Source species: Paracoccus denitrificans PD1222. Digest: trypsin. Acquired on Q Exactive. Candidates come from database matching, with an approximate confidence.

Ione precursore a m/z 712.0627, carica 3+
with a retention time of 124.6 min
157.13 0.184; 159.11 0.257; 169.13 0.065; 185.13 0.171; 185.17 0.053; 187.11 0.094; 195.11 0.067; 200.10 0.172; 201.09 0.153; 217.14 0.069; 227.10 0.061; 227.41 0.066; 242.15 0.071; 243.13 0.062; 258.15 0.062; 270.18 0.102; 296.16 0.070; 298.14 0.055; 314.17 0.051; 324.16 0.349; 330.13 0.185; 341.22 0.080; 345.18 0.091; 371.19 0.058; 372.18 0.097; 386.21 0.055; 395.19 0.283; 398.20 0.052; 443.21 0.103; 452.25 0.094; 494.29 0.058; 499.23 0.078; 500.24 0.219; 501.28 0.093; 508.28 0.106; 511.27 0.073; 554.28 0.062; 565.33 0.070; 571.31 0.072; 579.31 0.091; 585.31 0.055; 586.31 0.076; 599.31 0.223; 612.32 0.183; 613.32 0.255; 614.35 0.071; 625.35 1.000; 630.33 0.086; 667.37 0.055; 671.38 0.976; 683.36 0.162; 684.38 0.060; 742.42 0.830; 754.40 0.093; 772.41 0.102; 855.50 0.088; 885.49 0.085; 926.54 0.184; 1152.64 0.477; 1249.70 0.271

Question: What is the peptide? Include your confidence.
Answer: SVAQMLAALPPEALAGIRPASA [99%]

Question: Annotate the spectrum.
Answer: int. LA-CO (157.13), a2 (159.11), int. LA (185.13), b2 (187.11), int. PP (195.11), int. AQ (200.10), int. EA (201.09), int. PE (227.10), int. LAG (242.15), b3 (258.15), int. EAL-H2O (296.16), int. PEA (298.14), int. EAL (314.17), int. PPE (324.16), y4 (345.18), b4 (386.21), int. PPEA (395.19), b5-H2O (499.23), y5 (501.28), int. PPEAL (508.28), int. PPEALA (579.31), b6-H2O (612.32), y13++ (625.35), b6 (630.33), y7 (671.38), b7-H2O (683.36), y8 (742.42), b8-H2O (754.40), b8 (772.41), y9 (855.50), b9 (885.49), y10 (926.54), y12 (1152.64), y13 (1249.70)

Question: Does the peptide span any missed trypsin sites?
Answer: No, none.

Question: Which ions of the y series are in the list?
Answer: y4, y5, y7, y8, y9, y10, y12 and y13.

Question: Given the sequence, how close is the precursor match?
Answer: A theoretical m/z of 712.0611 puts the error at +2.2 ppm.

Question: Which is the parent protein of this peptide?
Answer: 2-amino-4-hydroxy-6-hydroxymethyldihydropteridine pyrophosphokinase (Pden_1402, A1B1V9), residues 142 to 163.